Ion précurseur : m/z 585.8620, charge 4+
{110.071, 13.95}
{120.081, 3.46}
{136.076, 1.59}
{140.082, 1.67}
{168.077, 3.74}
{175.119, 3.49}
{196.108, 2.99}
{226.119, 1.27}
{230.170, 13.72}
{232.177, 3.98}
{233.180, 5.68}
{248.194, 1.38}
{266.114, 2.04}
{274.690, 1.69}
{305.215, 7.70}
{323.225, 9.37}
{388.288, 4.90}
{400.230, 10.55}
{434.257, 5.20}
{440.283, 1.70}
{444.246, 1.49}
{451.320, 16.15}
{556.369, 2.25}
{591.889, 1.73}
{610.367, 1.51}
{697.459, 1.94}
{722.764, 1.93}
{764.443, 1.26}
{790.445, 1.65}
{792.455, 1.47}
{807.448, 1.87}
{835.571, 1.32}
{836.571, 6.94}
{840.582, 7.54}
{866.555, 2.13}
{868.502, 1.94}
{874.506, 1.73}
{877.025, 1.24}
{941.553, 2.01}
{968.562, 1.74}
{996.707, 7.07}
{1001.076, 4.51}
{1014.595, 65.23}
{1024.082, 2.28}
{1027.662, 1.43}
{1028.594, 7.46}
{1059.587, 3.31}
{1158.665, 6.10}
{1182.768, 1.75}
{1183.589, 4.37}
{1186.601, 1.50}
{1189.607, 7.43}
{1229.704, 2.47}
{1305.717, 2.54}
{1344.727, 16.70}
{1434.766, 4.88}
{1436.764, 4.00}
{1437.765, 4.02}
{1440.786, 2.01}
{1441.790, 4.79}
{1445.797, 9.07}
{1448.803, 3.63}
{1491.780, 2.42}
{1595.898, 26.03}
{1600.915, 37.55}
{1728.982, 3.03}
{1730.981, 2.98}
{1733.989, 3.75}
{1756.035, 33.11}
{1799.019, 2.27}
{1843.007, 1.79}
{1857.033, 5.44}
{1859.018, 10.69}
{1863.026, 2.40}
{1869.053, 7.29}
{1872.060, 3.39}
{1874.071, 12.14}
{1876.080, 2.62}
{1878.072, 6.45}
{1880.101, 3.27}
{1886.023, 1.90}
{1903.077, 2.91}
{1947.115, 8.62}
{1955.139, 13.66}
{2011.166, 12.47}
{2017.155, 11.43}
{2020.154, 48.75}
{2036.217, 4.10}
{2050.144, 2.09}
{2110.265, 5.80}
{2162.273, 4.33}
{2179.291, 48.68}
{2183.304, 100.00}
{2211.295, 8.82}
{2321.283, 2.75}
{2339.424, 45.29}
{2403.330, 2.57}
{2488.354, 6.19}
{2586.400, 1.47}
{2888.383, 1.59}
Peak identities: 451.320 is y1 +K[+304.2071] | 996.707 is y3 +LK[+304.2071] | 556.369 is y4++ +D | 1182.768 is y5 +A | 591.889 is y5++ | 434.257 is b1 +[+304.2071]-E | 866.555 is b2 +K[+304.2071] | 1158.665 is b4 +YE | 1229.704 is b5 +A | 1344.727 is b6 +D | 1440.786 is b7-NH3 | 136.076 is Imm-Y | 305.215 is tag ion
Sequence: [+304.2071]-EK[+304.2071]YEADLK[+304.2071]K[+304.2071] 90%
Elemental formula: C82[13C]28H182N16[15N]8O29
Precursor error: -0.8 ppm
Share of listed intensity explained: 9%
Backbone bonds with an ion: 6 of 8
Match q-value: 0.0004

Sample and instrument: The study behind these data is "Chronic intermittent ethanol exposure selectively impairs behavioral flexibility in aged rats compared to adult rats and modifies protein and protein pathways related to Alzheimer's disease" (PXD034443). Taxon: Rattus norvegicus. Sample conditions: material: hippocampus; time: young adult (8 weeks old at start); tmt mix: ethanol gavage and water gavage rats; fraction: 7. The peptides result from digestion with trypsin. The mass spectrometer was Q Exactive HF.